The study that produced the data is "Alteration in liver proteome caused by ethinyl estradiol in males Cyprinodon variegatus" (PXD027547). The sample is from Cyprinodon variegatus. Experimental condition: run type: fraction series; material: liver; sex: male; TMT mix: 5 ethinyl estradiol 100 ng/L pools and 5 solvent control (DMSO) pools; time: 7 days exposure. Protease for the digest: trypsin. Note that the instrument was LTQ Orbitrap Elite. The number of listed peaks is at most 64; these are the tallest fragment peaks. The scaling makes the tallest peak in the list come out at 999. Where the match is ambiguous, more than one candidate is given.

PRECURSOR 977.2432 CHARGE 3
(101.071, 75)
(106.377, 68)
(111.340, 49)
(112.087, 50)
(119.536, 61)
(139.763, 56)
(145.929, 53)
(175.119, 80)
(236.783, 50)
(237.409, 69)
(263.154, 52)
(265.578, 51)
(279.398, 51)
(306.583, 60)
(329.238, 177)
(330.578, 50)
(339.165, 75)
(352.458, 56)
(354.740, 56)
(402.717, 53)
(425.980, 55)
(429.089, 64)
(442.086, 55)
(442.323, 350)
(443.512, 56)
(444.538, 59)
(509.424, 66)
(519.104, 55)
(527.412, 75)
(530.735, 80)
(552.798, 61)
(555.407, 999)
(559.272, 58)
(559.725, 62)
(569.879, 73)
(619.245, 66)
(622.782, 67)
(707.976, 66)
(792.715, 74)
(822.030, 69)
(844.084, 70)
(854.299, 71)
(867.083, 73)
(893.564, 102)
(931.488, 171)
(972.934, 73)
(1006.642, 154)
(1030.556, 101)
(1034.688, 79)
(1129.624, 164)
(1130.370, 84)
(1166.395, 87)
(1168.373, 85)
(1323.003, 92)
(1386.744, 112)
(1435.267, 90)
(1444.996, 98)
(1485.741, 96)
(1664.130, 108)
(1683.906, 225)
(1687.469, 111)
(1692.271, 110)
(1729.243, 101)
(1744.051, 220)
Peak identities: imm(Q) = 101.071 | imm(R-NH3) = 112.087 | y1 = 175.119 | b1 = 329.238 | internal PPGS = 339.165 | b2 = 442.323 | a3 = 527.412 | b3 = 555.407 | b7 = 893.564 | y9 = 931.488 | b8 = 1006.642 | y10 = 1030.556 | y11 = 1129.624
Candidates, best first: {"[TMT6plex]-VIIPPGSILQPSLNAAVVGGNVLTSQR": "fairly high, 90%"}
Modified residues: a TMT 6/10/11-plex tag on the N-terminus
Molecular formula: C128[13C]4H226N35[15N]O38
Error: +3.9 ppm
Explained intensity: 40%
Backbone bonds with an ion: 9 of 26
Protein match: 5-oxoprolinase, ATP-hydrolysing (A0A3Q2DXQ3)
Location: 1080-1106
Taxon: Cyprinodon variegatus
Stretches of unproven order: P4-S7, L9-A16, G19-Q26